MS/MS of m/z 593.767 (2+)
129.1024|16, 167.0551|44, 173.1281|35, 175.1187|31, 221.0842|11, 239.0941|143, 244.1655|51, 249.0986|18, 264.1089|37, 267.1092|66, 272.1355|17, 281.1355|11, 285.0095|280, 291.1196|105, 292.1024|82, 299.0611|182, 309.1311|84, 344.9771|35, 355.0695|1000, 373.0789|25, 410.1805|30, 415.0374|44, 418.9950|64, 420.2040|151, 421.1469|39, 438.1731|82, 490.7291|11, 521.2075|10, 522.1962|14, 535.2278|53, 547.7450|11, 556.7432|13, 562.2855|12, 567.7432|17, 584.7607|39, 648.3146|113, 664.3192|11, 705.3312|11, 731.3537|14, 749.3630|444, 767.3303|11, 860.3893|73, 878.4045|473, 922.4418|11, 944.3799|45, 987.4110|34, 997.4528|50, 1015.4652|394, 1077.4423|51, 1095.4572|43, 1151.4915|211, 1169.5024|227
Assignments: 175.1187 y1 | 249.0986 HE-H2O internal | 267.1092 HE internal | 272.1355 y2-NH3 | 281.1355 a3 | 291.1196 b3-H2O | 292.1024 b3-NH3 | 309.1311 b3 | 410.1805 a4 | 420.2040 y3 | 421.1469 b4-NH3 | 438.1731 b4 | 521.2075 b5-H2O | 522.1962 b5-NH3 | 535.2278 y4 | 556.7432 y9-NH3 2+ | 584.7607 prec-H2O 2+ | 648.3146 y5 | 731.3537 y6-H2O | 749.3630 y6 | 767.3303 b7 | 860.3893 y7-H2O | 878.4045 y7 | 997.4528 y8-H2O | 1015.4652 y8
Shortlist: {"GNHETLDMNR": "near certain, 99%"}
Modifications: none | Chemical formula: C46H75N17O18S | Calculated monoisotopic mass: 1185.5197 Da | Cleavages seen: 7 of 9 | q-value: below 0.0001 | Observed mass: 1185.519 Da | Order not fixed by the main ion series: G1-N2, M8-N9

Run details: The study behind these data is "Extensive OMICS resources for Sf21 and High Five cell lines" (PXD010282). Species in the dataset: Spodoptera frugiperda and Trichoplusia ni. Experimental condition: strain: High Five; material: cells; extract: tryptic peptides, high pH reversed-phase prefractionated; method: MaxQuant Andromeda peak list, HCD FTMS. Digestion was done with trypsin. Multiply charged fragments may be listed at their singly charged m/z, since the data were charge-deconvoluted.